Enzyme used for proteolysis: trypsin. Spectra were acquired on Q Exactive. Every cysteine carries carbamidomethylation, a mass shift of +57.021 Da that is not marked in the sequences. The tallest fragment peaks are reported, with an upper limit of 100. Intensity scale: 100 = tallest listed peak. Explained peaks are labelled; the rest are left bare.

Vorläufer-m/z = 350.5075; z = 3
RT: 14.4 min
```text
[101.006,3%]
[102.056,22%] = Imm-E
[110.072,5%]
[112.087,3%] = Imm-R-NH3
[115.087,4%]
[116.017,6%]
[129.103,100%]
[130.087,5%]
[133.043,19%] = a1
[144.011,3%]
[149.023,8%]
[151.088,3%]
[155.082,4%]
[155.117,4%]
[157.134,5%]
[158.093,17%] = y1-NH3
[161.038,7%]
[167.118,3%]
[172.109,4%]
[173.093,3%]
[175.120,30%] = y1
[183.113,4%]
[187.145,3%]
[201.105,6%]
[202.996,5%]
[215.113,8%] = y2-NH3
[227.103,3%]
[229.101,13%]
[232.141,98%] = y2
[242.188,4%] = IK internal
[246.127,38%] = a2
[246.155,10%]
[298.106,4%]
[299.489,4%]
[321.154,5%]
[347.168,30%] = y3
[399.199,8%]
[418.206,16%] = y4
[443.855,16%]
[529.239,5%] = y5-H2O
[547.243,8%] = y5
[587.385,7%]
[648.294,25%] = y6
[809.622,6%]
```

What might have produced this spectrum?
CIKTEADGR [0.99]

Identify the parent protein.
Carbon starvation protein A (FUT82_15170, A0A0B7H067, Treponema phagedenis), residues 257 to 265; the same sequence is also encoded elsewhere (other genes: 1).

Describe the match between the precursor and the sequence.
theoretical_mz=350.5063; error=+3.4 ppm.